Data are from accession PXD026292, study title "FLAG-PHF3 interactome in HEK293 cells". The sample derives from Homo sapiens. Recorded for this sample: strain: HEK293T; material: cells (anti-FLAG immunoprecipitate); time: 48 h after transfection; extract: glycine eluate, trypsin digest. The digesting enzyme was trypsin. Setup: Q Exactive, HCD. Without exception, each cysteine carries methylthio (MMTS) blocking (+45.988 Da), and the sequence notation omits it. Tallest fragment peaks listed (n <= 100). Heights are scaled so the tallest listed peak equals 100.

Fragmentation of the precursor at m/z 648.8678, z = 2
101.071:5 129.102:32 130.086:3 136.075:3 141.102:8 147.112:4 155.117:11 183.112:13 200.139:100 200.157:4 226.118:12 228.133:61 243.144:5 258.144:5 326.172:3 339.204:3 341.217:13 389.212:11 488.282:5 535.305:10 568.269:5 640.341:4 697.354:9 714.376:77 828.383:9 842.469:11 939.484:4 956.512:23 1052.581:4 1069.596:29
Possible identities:
1. NILNKPEVNQK [high]
Calculated monoisotopic mass: 1295.7197 Da
Error: +1.0 ppm
Backbone bonds with an ion: 7 of 10
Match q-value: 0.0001
Observed mass: 1295.721 Da
Order not shown by the fragments: N1-I2, P6-E7, N9-Q10
Labelled peaks:
101.071  imm(Q)
129.102  y(1)-H2O
130.086  y(1)-NH3
147.112  y(1)
200.139  a(2)
228.133  b(2)
243.144  internal NK
258.144  y(2)-NH3
326.172  internal PEV
341.217  b(3)
389.212  y(3)
488.282  y(4)
535.305  y(9)++
568.269  internal PEVNQ
697.354  y(6)-NH3
714.376  y(6)
842.469  y(7)
939.484  y(8)-NH3
956.512  y(8)
1069.596  y(9)